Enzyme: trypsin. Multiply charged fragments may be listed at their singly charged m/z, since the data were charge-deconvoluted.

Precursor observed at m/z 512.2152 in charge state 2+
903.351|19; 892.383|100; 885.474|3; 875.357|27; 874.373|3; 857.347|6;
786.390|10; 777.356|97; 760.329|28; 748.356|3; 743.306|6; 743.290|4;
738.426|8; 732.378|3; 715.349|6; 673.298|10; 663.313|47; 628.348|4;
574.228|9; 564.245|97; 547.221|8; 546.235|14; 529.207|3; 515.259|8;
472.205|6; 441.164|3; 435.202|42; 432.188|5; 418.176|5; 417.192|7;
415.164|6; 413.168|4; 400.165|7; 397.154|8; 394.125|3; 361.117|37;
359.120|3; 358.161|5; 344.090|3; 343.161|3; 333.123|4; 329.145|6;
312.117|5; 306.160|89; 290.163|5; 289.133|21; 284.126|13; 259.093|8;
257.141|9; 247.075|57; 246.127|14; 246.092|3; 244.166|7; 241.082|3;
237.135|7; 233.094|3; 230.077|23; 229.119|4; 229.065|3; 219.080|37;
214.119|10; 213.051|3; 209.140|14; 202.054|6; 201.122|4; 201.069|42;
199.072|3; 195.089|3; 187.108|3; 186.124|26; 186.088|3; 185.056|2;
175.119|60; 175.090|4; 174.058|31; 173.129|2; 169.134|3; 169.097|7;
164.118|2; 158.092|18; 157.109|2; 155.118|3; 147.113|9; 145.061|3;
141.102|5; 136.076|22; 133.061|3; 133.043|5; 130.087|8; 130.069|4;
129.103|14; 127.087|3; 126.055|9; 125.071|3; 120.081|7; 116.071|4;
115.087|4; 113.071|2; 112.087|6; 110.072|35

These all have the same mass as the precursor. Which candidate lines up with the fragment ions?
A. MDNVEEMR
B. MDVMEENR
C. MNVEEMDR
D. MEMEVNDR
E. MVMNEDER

Answer: A, MDNVEEMR. Count the b and y ions that match: 9 for A, 4 for B, 3 for C, 2 for D and 3 for E.

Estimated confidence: 99%
Fragment ions: 175.12 [y1 +R]; 306.16 [y2 +M]; 435.20 [y3 +E]; 564.25 [y4 +E]; 663.31 [y5 +V]; 777.36 [y6 +N]; 892.38 [y7 +D]; 247.08 [b2 +MD]; 361.12 [b3 +N]; 157.11 [y1-H2O]; 158.09 [y1-NH3]; 289.13 [y2-NH3]; 417.19 [y3-H2O]; 418.18 [y3-NH3]; 546.24 [y4-H2O]; 547.22 [y4-NH3]; 760.33 [y6-NH3]; 874.37 [y7-H2O]; 875.36 [y7-NH3]; 229.07 [b2-H2O]; 344.09 [b3-NH3]; 219.08 [a2]; 333.12 [a3]; 186.12 [internal-NV-CO]; 201.12 [internal-VE-CO]; 214.12 [internal-NV]; 229.12 [internal-VE]; 230.08 [internal-DN]; 241.08 [internal-EE-H2O]; 259.09 [internal-EE]; 329.15 [internal-DNV]; 343.16 [internal-NVE]; 358.16 [internal-VEE]; 472.21 [internal-NVEE]; 112.09 [immonium R-NH3]